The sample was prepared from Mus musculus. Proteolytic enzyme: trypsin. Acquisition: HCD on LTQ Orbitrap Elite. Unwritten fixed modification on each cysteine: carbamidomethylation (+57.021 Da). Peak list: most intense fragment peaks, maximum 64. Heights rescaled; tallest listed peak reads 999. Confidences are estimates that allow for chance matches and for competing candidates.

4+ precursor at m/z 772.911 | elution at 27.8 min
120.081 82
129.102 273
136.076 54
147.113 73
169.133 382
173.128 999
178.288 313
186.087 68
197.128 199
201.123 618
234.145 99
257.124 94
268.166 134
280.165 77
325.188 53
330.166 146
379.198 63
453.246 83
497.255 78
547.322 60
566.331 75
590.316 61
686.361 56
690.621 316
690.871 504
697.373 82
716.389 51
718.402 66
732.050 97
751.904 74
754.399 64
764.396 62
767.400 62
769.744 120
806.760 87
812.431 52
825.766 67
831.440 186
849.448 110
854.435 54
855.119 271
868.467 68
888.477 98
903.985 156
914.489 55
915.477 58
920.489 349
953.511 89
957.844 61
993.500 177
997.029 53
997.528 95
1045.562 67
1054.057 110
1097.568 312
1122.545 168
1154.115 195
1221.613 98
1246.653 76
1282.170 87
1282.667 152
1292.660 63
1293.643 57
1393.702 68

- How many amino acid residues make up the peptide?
  The peptide is 30 residues long.

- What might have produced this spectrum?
  1) SLEPVAGQLSNSVATKLTAVEGSMKENISK (prob. 0.99)

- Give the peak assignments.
  173.128 is a2, 201.123 is b2, 690.871 is y27 4+ isotope, 169.133 is internal-PV-CO, 920.489 is y27 3+, 690.621 is y27 4+, 1097.568 is y21 2+, 129.102 is y1-H2O, 855.119 is y25 3+, 197.128 is internal-PV, 1154.115 is y22 2+, 831.440 is y24 3+, 993.500 is y9, 1122.545 is y10, 903.985 is y17 2+, 1282.667 is b13, 330.166 is b3, 268.166 is internal-PVA, 769.744 is y22 3+, 1054.057 is y20 2+, 849.448 is y7, 234.145 is y2, 1221.613 is y11, 732.050 is y21 3+, 997.528 is y19 2+ isotope, 257.124 is internal-AGQ, 953.511 is y18 2+, 1282.170 is y25 2+, 453.246 is internal-PVAGQ, 497.255 is y9 2+, 1246.653 is y24 2+, 566.331 is internal-PVAGQL, 147.113 is y1, 868.467 is y16 2+, 186.087 is internal-GQ, 1393.702 is y13, 718.402 is y6, 1292.660 is y12, 764.396 is b8-H2O, 590.316 is y5, 997.029 is y19 2+, 325.188 is internal-PVAG, 812.431 is y23 3+